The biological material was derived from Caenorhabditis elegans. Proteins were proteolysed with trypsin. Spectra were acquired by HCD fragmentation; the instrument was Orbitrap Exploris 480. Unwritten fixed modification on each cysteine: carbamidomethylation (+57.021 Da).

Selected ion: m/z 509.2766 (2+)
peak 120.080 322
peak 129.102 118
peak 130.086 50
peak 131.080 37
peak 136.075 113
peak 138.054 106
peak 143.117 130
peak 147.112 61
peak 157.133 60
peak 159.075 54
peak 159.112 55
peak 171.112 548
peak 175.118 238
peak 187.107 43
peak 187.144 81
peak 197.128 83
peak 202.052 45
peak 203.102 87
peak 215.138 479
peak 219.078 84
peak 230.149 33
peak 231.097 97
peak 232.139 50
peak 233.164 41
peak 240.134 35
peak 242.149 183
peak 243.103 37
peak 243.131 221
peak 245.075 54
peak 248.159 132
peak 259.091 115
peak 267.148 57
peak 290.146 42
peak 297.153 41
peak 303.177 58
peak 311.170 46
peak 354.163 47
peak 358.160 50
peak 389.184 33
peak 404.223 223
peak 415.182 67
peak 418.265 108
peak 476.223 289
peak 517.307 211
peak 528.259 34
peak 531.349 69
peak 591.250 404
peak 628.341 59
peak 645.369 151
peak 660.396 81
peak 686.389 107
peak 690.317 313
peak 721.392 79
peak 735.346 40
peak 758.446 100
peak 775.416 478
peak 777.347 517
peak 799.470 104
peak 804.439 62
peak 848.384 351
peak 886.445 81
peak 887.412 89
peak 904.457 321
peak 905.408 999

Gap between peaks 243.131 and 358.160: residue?
Measured gap 115.029 versus residue mass 115.027: a match to aspartate (D).

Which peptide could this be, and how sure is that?
LEDELGLTK, probability 0.99

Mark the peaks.
y(1) = 147.112 | y(2) = 248.159 | y(4) = 418.265 | y(5) = 531.349 | y(6) = 660.396 | y(7) = 775.416 | y(8) = 904.457 | b(2) = 243.131 | b(3) = 358.160 | y(1)-H2O = 129.102 | y(1)-NH3 = 130.086 | y(2)-H2O = 230.149 | y(8)-H2O = 886.445 | a(2) = 215.138 | internal-DELG = 415.182

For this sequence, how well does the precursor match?
Using the theoretical m/z of 509.2768, one obtains an error of -0.3 ppm.